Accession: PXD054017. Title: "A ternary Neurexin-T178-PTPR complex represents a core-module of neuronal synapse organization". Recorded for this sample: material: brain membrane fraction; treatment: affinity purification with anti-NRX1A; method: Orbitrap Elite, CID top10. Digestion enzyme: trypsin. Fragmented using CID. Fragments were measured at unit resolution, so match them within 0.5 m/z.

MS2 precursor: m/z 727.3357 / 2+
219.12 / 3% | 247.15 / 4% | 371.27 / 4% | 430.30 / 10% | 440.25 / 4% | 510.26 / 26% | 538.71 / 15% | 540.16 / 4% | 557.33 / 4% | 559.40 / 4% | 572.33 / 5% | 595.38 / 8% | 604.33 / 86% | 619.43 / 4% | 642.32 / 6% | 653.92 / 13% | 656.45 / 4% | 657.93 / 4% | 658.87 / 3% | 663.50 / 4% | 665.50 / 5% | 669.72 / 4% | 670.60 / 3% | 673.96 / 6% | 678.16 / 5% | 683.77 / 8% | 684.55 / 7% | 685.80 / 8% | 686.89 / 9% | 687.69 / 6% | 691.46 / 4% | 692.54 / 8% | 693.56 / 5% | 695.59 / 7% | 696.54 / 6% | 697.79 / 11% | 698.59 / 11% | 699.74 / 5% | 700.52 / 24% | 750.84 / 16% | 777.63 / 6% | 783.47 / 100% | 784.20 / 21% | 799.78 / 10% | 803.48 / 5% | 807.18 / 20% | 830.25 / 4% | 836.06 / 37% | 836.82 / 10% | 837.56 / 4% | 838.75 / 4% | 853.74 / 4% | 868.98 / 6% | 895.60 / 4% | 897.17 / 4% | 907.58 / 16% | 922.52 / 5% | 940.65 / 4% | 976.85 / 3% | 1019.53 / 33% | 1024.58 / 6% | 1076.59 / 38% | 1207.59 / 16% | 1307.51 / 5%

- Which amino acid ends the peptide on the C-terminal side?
  It is lysine (K).

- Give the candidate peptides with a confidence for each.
  FVMGPSEM[Oxidation]EPSVK
Assignment confidence: almost certain

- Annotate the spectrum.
  y11^2+ = 604.33, y10 = 1076.59, y9 = 1019.53, y9^2+ = 510.26, y11 = 1207.59, y10^2+ = 538.71, y12^2+ = 653.92, y4 = 430.30, y11-18^2+ = 595.38, b9 = 1024.58, y8 = 922.52, b12 = 1307.51, b2 = 247.15, b8 = 895.60, y5 = 559.40, b6 = 619.43, a2 = 219.12

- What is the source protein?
  Protein turtle homolog B (Igsf9b, E9PZ19, Mus musculus), residues 858 to 870; it is shared, with other genes numbering 1.

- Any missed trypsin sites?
  Zero.